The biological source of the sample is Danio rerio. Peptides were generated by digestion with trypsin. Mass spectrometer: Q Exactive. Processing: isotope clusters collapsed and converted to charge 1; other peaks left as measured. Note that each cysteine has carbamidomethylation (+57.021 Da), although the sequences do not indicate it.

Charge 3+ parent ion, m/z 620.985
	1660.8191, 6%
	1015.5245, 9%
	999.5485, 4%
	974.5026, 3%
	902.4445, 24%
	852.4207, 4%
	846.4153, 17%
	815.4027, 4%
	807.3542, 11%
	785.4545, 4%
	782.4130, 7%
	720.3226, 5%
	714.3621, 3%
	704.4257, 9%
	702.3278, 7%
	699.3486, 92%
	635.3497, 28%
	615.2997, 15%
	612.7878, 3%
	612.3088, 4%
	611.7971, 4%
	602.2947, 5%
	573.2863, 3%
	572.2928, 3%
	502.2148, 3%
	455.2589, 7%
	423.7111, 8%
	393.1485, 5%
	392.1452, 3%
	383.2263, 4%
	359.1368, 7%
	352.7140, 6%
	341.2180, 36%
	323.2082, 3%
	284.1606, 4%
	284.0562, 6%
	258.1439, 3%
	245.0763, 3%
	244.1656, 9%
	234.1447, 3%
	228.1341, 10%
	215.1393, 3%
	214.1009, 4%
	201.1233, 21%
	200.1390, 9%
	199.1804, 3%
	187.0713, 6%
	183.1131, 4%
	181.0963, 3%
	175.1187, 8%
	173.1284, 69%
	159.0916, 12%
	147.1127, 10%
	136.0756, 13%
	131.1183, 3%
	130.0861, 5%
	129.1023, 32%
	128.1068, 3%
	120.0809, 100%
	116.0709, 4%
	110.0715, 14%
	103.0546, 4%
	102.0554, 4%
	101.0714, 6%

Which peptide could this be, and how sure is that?
TVTVKEDEIFPM[Oxidation]NPPK (0.99)

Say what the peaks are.
120.0809 = F immonium | 699.3486 = y6 | 173.1284 = a2 | 341.2180 = y3 | 129.1023 = y1-H2O | 635.3497 = y6-CH4SO | 902.4445 = b8 | 201.1233 = b2 | 846.4153 = y7 | 228.1341 = y4^2 | 147.1127 = y1 | 1015.5245 = b9 | 244.1656 = y2 | 423.7111 = y7^2 | 359.1368 = internal PM[Oxidation]N | 782.4130 = y7-CH4SO | 455.2589 = y4 | 1660.8191 = y14 | 130.0861 = y1-NH3 | 602.2947 = y5 | 383.2263 = b4-H2O | 102.0554 = E immonium | 284.1606 = b3-H2O | 183.1131 = b2-H2O | 573.2863 = b10-NH3^2 | 502.2148 = internal KEDE | 258.1439 = internal KE | 245.0763 = internal ED | 323.2082 = y3-H2O

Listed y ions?
y1, y2, y3, y4, y5, y6, y7 and y14.

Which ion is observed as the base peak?
m/z 120.0809, ion F immonium, the immonium ion of phenylalanine.

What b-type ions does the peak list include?
b2, b8 and b9.